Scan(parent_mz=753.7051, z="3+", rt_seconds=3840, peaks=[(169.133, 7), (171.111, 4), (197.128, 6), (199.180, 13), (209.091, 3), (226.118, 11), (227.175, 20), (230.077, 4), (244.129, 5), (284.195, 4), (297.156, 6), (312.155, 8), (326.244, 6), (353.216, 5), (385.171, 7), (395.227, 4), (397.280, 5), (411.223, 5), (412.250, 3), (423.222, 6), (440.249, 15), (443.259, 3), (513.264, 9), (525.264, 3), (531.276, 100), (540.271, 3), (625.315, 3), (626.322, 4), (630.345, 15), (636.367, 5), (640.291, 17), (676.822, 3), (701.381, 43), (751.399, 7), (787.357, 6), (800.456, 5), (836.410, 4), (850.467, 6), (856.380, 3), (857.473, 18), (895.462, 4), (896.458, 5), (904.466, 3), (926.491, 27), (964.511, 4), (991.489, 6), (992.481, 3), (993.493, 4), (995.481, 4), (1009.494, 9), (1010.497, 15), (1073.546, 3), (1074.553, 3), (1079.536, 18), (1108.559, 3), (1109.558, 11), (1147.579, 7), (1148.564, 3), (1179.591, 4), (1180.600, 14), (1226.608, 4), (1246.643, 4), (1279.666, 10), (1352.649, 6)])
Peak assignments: none made
Leading candidate: no confident match
Precursor neutral mass: 2258.093 Da

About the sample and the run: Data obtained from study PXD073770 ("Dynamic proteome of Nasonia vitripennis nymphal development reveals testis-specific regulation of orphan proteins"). Source organism: Nasonia vitripennis. The enzyme used for digestion was trypsin. These spectra were measured on Q Exactive HF.